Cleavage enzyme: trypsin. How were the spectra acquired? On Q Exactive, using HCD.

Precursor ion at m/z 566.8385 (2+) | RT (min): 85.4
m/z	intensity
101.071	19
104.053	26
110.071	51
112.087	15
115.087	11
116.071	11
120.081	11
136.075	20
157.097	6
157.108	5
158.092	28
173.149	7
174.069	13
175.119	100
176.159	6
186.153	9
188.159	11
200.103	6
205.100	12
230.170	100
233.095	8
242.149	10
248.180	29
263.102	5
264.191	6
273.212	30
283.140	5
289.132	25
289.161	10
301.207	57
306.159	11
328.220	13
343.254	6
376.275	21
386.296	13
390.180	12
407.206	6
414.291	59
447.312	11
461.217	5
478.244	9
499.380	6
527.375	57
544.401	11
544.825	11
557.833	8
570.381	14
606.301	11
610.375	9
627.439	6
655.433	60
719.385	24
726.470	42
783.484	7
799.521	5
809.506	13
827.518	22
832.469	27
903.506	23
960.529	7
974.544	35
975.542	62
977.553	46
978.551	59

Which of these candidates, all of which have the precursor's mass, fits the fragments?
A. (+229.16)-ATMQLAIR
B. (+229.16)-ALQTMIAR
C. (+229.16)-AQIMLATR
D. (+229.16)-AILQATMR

D

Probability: 0.99
Fragment annotation: [(175.119, "y1"), (230.170, "intact tag"), (655.433, "b4"), (414.291, "b2"), (527.375, "b3"), (301.207, "b1"), (726.470, "b5"), (273.212, "a1"), (158.092, "y1-NH3"), (832.469, "y7"), (104.053, "imm(M)"), (289.132, "y2-NH3"), (719.385, "y6"), (827.518, "b6"), (101.071, "imm(Q)"), (112.087, "imm(R-NH3)"), (386.296, "a2"), (809.506, "b6-H2O"), (390.180, "y3-NH3"), (205.100, "internal-TM-CO"), (606.301, "y5"), (306.159, "y2"), (242.149, "internal-LQ"), (478.244, "y4"), (233.095, "internal-TM"), (557.833, "precursor-H2O++"), (627.439, "a4"), (407.206, "y3"), (499.380, "a3"), (200.103, "internal-QA"), (157.108, "y1-H2O"), (799.521, "a6"), (461.217, "y4-NH3")]